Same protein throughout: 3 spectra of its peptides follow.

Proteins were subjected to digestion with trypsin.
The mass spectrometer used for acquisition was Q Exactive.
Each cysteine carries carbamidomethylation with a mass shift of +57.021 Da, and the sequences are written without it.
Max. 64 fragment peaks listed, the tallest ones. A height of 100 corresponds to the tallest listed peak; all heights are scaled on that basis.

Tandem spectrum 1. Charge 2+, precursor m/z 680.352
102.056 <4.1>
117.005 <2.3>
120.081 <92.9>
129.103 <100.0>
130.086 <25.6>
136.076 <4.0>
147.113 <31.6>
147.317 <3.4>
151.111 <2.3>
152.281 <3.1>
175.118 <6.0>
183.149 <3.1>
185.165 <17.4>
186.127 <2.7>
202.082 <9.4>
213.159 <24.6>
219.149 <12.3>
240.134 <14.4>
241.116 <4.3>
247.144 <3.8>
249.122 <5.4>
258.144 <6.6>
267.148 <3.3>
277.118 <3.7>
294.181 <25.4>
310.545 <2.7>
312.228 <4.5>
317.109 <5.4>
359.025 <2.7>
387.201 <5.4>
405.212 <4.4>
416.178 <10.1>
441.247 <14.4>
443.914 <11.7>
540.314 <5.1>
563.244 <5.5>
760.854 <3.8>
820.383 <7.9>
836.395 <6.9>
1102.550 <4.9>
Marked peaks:
147.113	y1
294.181	y2
441.247	y3
540.314	y4
1102.550	y9
258.144	b2
405.212	b3
820.383	b7
129.103	y1-H2O
130.086	y1-NH3
240.134	b2-H2O
241.116	b2-NH3
387.201	b3-H2O
202.082	int(NS)
219.149	int(FV-CO)
247.144	int(FV)
249.122	int(EF-CO)
277.118	int(EF)
317.109	int(NSD)
416.178	int(VNSD)
102.056	immonium E
120.081	immonium F
Peptide call: KEFVNSDVFFK
Probability: 0.99

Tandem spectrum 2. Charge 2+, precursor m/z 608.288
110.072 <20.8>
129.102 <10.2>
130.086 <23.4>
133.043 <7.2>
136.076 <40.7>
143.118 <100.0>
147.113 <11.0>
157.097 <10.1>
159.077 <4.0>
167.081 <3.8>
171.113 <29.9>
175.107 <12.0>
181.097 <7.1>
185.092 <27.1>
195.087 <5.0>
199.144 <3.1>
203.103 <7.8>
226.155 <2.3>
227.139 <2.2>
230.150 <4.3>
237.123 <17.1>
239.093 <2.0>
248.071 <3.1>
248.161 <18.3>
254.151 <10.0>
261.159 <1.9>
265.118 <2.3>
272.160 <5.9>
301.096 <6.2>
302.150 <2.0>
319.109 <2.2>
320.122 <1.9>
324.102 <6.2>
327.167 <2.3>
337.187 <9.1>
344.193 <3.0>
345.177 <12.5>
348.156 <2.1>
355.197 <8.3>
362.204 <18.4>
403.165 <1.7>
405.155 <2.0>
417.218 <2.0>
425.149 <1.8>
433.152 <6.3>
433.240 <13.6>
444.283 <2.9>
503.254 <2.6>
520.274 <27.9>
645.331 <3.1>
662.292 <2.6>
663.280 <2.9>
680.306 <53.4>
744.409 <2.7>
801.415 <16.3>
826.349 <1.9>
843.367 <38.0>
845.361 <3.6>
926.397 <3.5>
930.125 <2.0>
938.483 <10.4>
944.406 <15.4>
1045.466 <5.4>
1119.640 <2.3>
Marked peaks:
147.113	y1
248.161	y2
362.204	y3
433.240	y4
520.274	y5
680.306	y6
843.367	y7
1045.466	y9
171.113	b2
272.160	b3
129.102	y1-H2O
130.086	y1-NH3
230.150	y2-H2O
344.193	y3-H2O
345.177	y3-NH3
662.292	y6-H2O
663.280	y6-NH3
926.397	y8-H2O
254.151	b3-H2O
355.197	b4-H2O
143.118	a2
159.077	int(SA)
175.107	int(TT-CO)
185.092	int(TT-H2O)
203.103	int(TT)
237.123	int(TY-CO)
248.071	int(CS)
265.118	int(TY)
301.096	int(CSA-H2O)
319.109	int(CSA)
324.102	int(YC)
425.149	int(TYC)
433.152	int(CSAN)
133.043	immonium C(cam)
136.076	immonium Y
Peptide call: GLTTYCSANTK
Probability: 0.99

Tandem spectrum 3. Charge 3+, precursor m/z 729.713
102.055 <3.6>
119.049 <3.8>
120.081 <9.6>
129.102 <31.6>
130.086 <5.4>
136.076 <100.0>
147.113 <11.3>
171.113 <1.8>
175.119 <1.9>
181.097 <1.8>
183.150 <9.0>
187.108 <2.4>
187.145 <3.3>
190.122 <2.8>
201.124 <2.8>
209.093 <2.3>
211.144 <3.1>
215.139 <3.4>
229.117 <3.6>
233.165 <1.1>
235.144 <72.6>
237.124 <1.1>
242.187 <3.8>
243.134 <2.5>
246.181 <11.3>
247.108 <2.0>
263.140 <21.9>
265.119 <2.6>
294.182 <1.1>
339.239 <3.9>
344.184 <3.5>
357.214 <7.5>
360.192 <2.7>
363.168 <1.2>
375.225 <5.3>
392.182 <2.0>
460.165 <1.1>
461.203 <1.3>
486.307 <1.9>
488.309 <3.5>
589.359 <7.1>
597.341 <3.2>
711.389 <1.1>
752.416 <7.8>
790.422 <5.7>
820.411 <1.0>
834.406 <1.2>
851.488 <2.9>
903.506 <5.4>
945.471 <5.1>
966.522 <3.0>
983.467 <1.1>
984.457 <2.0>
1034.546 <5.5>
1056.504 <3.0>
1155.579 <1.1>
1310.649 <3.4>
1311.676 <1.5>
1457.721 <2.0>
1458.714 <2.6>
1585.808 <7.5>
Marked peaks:
147.113	y1
246.181	y2
375.225	y3
488.309	y4
589.359	y5
752.416	y6
851.488	y7
966.522	y8
1310.649	y11
1457.721	y12
1585.808	y13
263.140	b2
392.182	b3
129.102	y1-H2O
130.086	y1-NH3
357.214	y3-H2O
235.144	a2
183.150	int(PI-CO)
187.145	int(TI-CO)
201.124	int(VE-CO)
211.144	int(PI)
215.139	int(TI)
229.117	int(VE)
237.124	int(YT-CO)
242.187	int(IK)
243.134	int(IE)
247.108	int(YT-H2O)
265.119	int(YT)
339.239	int(PIK)
344.184	int(TIE)
363.168	int(FNT)
460.165	int(NTED)
486.307	int(PIKF)
102.055	immonium E
120.081	immonium F
136.076	immonium Y
1458.714	y12 M+1
Peptide call: YVEPIKFNTEDVYTIEVK
Probability: 0.99

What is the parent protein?
Ig-like domain-containing protein (TPHV1_120073, A0A0B7GQT3, Treponema phagedenis).

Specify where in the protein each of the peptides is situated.
KEFVNSDVFFK (42-52), GLTTYCSANTK (131-141), YVEPIKFNTEDVYTIEVK (283-300).

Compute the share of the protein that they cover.
Coverage by residue: 40 of 392 (10%).